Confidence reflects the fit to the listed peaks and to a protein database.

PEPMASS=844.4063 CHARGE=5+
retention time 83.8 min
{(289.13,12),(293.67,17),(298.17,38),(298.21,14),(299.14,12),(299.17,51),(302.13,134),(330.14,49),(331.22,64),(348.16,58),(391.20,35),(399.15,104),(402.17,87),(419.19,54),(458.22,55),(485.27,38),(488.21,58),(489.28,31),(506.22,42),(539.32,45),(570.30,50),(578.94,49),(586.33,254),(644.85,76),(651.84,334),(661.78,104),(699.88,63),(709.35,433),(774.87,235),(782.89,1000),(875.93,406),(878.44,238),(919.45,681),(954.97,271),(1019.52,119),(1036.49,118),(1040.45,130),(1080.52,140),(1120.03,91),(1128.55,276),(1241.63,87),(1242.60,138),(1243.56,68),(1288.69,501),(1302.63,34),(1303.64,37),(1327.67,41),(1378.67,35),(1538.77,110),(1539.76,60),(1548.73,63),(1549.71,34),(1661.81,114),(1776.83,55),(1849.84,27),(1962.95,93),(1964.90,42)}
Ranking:
1. SVDPGEDNVTEQTNHIIIPSYASWFDYNCIHVIERR: 90%
Mods: none
Formula: C186H277N51O60S
Precursor mass error: +0.9 ppm
Share of listed intensity explained: 58%
Bond coverage: 13 of 35
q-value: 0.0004
Protein match: SWI/SNF complex subunit SMARCC1 (Smarcc1, P97496)
Residues: 433-468
Protein's organism: Mus musculus
Precursor neutral mass: 4216.995 Da
Order not fixed by the main ion series: S1-D3, P4-I16, P19-S20, N28-E34
Marked peaks:
  298.17 IPS internal
  302.13 b3
  330.14 PSY-H2O internal
  331.22 y2
  348.16 PSY internal
  399.15 DPGE internal
  419.19 PSYA internal
  506.22 PSYAS internal
  570.30 y9^2
  651.84 y10^2
  709.35 y11^2
  782.89 y12^2
  875.93 y13^2
  919.45 y14^2
  954.97 y15^2
  1036.49 y16^2
  1120.03 y18-NH3^2
  1128.55 y18^2
  1241.63 y20^2
  1849.84 b17
  1962.95 b18

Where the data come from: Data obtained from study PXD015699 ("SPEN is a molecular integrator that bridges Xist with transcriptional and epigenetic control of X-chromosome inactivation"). In terms of species, the sample is from Mus musculus. Sample details: material: nuclear extract; extract: GFP-trap immunoprecipitate. Proteolytic enzyme: trypsin. Tandem mass spectra were obtained on Q Exactive HF-X by means of HCD fragmentation.